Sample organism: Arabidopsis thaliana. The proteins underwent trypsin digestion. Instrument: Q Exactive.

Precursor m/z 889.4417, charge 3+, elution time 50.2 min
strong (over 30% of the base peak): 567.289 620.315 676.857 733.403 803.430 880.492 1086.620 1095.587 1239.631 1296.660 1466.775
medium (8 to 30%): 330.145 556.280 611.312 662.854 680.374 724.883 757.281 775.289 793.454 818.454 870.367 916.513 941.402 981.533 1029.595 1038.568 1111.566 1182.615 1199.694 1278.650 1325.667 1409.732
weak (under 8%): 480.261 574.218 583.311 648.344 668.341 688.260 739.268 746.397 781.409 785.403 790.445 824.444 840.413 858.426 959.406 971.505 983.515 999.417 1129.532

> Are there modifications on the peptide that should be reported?
Modified: yes (cyclisation to pyroglutamate on the N-terminus).

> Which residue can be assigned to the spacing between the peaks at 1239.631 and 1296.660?
The spacing comes out at 57.029. That corresponds to glycine (G), residue mass 57.021.

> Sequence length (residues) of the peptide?
28 residues in total.

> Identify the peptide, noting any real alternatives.
(-17.03)-QAFEDNSLAGAIGLGGSGGTSLISSAFR
Probability: 0.99

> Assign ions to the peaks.
y_4 480.26, y_5 567.29, y_6 680.37, y_7 793.45, y_8 880.49, y_9 981.53, y_10 1038.57, y_11 1095.59, y_12 1182.62, y_13 1239.63, y_13²⁺ 620.32, y_14 1296.66, y_15 1409.73, y_16 1466.78, b_3 330.15, b_5 574.22, b_6 688.26, b_7 775.29, b_9 959.41, y_13-H2O²⁺ 611.31, y_14-H2O 1278.65, y_16-H2O²⁺ 724.88, y_17-H2O²⁺ 781.41, b_7-H2O 757.28, b_8-H2O 870.37, b_9-H2O 941.40, b_10-NH3 999.42
Further peaks fit a co-eluting peptide: RLGHNFVGTEQILLGLIGEGTGIAAK (3+, m/z 888.83): y_9 803.43, y_10 916.51, y_11 1029.60, y_12 1086.62, b_10 1111.57, y_13 1199.69